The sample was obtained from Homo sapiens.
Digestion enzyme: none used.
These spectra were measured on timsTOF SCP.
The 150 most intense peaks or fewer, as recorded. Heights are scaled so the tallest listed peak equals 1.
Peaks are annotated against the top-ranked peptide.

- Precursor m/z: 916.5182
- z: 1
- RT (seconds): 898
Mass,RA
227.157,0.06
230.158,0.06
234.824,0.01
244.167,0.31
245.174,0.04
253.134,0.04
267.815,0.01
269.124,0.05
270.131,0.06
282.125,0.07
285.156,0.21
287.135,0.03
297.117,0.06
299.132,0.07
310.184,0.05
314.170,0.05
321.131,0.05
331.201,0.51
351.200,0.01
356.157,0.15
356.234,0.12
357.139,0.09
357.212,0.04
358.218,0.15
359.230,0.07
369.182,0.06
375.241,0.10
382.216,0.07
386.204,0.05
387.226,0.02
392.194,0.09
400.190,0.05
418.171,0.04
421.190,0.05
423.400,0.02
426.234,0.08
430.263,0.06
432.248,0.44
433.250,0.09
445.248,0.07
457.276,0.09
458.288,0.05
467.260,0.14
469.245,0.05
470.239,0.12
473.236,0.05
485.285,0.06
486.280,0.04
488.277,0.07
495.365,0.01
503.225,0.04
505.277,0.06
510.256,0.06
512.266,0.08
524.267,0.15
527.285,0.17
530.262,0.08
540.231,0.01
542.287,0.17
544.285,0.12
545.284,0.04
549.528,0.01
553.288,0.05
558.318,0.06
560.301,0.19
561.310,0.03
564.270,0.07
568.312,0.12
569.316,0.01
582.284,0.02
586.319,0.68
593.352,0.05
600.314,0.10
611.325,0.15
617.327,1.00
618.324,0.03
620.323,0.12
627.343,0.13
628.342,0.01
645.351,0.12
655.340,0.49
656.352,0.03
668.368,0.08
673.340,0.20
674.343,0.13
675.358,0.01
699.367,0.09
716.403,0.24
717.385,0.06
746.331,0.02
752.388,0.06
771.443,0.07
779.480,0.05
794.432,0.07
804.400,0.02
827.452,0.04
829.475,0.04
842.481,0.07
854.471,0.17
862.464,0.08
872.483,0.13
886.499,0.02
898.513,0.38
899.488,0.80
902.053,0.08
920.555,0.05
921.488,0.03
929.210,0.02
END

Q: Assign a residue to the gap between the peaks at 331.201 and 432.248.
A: Delta = 101.047; match: threonine (T) (residue mass 101.048).

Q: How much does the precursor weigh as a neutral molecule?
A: 915.511 Da, the result of (m/z minus 1.00728) times 1.

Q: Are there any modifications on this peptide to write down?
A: None.

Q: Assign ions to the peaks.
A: y6 at 617.327, parent-NH3 at 899.488, b6 at 586.319, y3 at 331.201, b7-H2O at 655.340, y4 at 432.248, parent-H2O at 898.513, y2 at 244.167, y7 at 716.403, VGQ internal at 285.156, b7 at 673.340, y5 at 560.301, y5-H2O at 542.287, b5-H2O at 467.260, b7 iso1 at 674.343, a7 at 645.351, b6-H2O at 568.312, y6-NH3 at 600.314, y4 iso1 at 433.250, a5 at 457.276, y7-NH3 at 699.367, b8-H2O at 752.388, b5 at 485.285, a6 at 558.318, VGQT internal at 386.204, GQT-H2O internal at 269.124, y8 at 829.475, b4 at 357.212, y2 iso1 at 245.174, b5 iso1 at 486.280, y5 iso1 at 561.310, GQT internal at 287.135, y6 iso1 at 618.324, b7-NH3 at 656.352, b6-H2O iso1 at 569.316, b7 iso2 at 675.358

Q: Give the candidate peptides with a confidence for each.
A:
1. SLVGQTSPK | 0.99